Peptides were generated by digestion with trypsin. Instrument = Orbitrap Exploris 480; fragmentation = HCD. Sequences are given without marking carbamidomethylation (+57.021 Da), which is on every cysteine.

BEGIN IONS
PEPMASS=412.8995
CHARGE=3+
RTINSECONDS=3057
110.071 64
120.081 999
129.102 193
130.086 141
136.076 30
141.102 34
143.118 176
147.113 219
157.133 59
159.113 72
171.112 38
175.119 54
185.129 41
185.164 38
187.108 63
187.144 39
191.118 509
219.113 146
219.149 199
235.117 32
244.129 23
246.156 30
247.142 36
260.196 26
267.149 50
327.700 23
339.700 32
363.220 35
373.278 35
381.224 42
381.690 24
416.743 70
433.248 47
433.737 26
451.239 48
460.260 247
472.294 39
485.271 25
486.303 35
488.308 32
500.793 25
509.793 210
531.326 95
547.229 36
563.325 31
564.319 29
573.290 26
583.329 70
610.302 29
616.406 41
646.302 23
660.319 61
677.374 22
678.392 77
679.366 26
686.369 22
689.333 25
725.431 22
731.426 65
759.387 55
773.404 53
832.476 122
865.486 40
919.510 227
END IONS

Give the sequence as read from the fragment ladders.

The neutral mass is 1235.677 Da for the 3+ precursor at m/z 412.8995.

From the C-terminus, the y series, with water plus one proton (19.018) as its origin:
y1 147.113: +128.095 = K
y2 260.196: +113.083 = L/I
y3 373.278: +113.082 = L/I
y4 488.308: +115.030 = D
y5 616.406: +128.098 = K
y6 731.426: +115.020 = D
y7 832.476: +101.050 = T
y8 919.510: +87.034 = S
Remaining mass between the last y ion and MH+: 317.17 = residues left unassigned

Putting the steps together: <317.17>STDKDLLK. This is not a full sequence. Any L could be I.

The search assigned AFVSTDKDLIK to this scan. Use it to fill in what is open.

317.17: AFV, 317.174 by calculation
Total: 1235.676 Da calculated, 1235.677 Da from the precursor.

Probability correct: 0.99
Ions assigned: 147.113: y1, 260.196: y2, 373.278: y3, 187.144: y3^2+, 488.308: y4, 616.406: y5, 731.426: y6, 832.476: y7, 416.743: y7^2+, 919.510: y8, 460.260: y8^2+, 509.793: y9^2+, 583.329: y10^2+, 219.113: b2, 129.102: y1-H2O, 130.086: y1-NH3, 500.793: y9-H2O^2+, 191.118: a2, 159.113: int VS-CO, 187.108: int VS, 219.149: int FV-CO, 244.129: int DK, 247.142: int FV, 120.081: F immonium